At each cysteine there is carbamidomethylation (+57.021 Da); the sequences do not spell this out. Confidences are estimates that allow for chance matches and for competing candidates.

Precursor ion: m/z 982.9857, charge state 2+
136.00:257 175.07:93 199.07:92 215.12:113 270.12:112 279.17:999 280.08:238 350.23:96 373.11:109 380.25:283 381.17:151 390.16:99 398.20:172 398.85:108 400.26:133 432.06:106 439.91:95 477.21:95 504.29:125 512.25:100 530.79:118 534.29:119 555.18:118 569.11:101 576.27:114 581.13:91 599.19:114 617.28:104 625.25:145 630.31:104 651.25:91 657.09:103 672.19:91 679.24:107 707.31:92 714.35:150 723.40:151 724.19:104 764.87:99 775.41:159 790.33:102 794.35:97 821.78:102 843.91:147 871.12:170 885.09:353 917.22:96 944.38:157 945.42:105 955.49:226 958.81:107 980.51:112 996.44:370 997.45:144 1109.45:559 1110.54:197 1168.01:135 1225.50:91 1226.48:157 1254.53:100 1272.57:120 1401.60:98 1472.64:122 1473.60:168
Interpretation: ELHPVFASDIYEAITPY
Probability: 99%
Mods: none
Theoretical neutral mass: 1963.9567 Da
Mass error: +0.1 ppm
Cleavages seen: 10 of 16
Protein match: Argininosuccinate lyase (argH, Q118A3)
Protein positions: 416-432
Organism: Trichodesmium erythraeum
Neutral mass: 1963.957 Da
Residues whose order the peaks leave open: E1-P4, S8-D9, I14-T15, P16-Y17
Fragment assignments:
136.00 257 imm(Y)
175.07 93 unassigned
199.07 92 unassigned
215.12 113 a2
270.12 112 unassigned
279.17 999 y2
280.08 238 unassigned
350.23 96 unassigned
373.11 109 unassigned
380.25 283 b3 or y3
381.17 151 unassigned
390.16 99 unassigned
398.20 172 unassigned
398.85 108 unassigned
400.26 133 unassigned
432.06 106 unassigned
439.91 95 unassigned
477.21 95 b4
504.29 125 unassigned
512.25 100 unassigned
530.79 118 unassigned
534.29 119 unassigned
555.18 118 unassigned
569.11 101 unassigned
576.27 114 b5
581.13 91 unassigned
599.19 114 unassigned
617.28 104 unassigned
625.25 145 unassigned
630.31 104 unassigned
651.25 91 unassigned
657.09 103 unassigned
672.19 91 unassigned
679.24 107 unassigned
707.31 92 unassigned
714.35 150 unassigned
723.40 151 b6
724.19 104 unassigned
764.87 99 unassigned
775.41 159 unassigned
790.33 102 unassigned
794.35 97 b7
821.78 102 unassigned
843.91 147 unassigned
871.12 170 unassigned
885.09 353 unassigned
917.22 96 unassigned
944.38 157 unassigned
945.42 105 unassigned
955.49 226 unassigned
958.81 107 unassigned
980.51 112 unassigned
996.44 370 b9
997.45 144 b9 13C
1109.45 559 b10
1110.54 197 b10 13C
1168.01 135 unassigned
1225.50 91 unassigned
1226.48 157 unassigned
1254.53 100 b11-H2O
1272.57 120 b11
1401.60 98 b12
1472.64 122 b13
1473.60 168 unassigned

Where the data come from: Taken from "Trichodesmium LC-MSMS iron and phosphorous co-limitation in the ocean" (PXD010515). The sample material stems from Trichodesmium erythraeum IMS101. Sample conditions: strain: IMS101. The protease used was trypsin. The data come from Orbitrap Fusion. Low-resolution MS/MS; allow 0.5 m/z on fragment masses.